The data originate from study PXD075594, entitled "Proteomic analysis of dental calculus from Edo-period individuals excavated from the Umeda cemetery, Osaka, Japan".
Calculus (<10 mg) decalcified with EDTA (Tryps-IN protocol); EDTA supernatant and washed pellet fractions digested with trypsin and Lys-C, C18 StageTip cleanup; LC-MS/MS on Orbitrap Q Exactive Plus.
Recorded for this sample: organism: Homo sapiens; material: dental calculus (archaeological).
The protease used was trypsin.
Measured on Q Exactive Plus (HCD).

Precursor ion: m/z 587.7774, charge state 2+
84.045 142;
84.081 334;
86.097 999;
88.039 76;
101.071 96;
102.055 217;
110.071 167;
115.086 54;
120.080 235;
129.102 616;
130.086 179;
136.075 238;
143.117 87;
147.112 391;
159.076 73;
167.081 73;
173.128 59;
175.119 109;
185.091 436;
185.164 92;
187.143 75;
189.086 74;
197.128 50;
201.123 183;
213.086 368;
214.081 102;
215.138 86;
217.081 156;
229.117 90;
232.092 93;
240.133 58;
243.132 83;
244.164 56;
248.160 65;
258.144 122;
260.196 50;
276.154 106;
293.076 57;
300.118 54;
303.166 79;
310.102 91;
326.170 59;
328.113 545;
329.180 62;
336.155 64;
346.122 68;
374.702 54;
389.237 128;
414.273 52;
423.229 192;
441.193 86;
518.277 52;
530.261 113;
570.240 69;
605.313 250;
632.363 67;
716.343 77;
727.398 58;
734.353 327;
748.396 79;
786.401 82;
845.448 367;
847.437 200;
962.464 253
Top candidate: DPN[+0.9840]LESELEK (very high)
Share of listed intensity explained: 70%; Bond coverage: 9 of 9; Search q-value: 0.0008; Neutral mass: 1173.540 Da
What each peak is:
- y1, 147.11
- y2, 276.15
- y3, 389.24
- y4, 518.28
- y5, 605.31
- y6, 734.35
- y7, 847.44
- y8, 962.46
- y9 2+, 530.26
- b2, 213.09
- b3, 328.11
- b4, 441.19
- b5, 570.24
- y1-H2O, 129.10
- y1-NH3, 130.09
- y2-H2O, 258.14
- y6-H2O, 716.34
- b3-H2O, 310.10
- a1, 88.04
- a2, 185.09
- a3, 300.12
- int(ES-CO), 189.09
- int(N[+0.9840]L-CO), 201.12
- int(LE-CO), 215.14
- int(ES), 217.08
- int(N[+0.9840]L), 229.12
- int(LE), 243.13
- int(PN[+0.9840]L), 326.17
- int(ESE), 346.12
- imm E-H2O, 84.05
- imm K-NH3, 84.08
- imm L/I, 86.10
- imm E, 102.06